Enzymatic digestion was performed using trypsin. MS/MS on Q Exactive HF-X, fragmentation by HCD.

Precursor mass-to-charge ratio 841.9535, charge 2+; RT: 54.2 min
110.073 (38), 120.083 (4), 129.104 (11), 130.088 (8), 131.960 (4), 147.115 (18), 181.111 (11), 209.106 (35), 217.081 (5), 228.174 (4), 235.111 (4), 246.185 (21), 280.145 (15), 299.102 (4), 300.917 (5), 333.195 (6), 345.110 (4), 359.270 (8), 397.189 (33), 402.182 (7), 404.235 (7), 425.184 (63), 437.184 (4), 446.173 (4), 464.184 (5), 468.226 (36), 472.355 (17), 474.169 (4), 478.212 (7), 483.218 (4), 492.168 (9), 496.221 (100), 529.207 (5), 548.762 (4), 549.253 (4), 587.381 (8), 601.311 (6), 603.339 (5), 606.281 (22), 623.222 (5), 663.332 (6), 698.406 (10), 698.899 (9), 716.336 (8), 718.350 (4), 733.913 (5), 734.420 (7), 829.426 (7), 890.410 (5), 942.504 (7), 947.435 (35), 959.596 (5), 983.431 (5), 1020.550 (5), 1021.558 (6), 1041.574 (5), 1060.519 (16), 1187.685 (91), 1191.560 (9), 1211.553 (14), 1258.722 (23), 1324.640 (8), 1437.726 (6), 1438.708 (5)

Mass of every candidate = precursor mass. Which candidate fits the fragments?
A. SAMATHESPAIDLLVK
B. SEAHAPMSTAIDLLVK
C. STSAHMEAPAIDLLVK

Final answer: B, SEAHAPMSTAIDLLVK.

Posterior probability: 0.99
Fragment assignments: 110.073 = immonium H, 129.104 = y1-H2O, 130.088 = y1-NH3, 147.115 = y1, 181.111 = internal AH-CO, 209.106 = internal AH, 228.174 = y2-H2O, 246.185 = y2, 280.145 = internal AHA, 359.270 = y3, 397.189 = a4, 425.184 = b4, 468.226 = a5, 472.355 = y4, 478.212 = b5-H2O, 483.218 = b10-H2O 2+, 496.221 = b5, 548.762 = b11 2+, 587.381 = y5, 601.311 = internal PMSTAI, 606.281 = b12 2+, 733.913 = y14 2+, 734.420 = y14 2+ isotope, 959.596 = y9, 983.431 = b10, 1187.685 = y11, 1211.553 = b12, 1258.722 = y12, 1324.640 = b13, 1437.726 = b14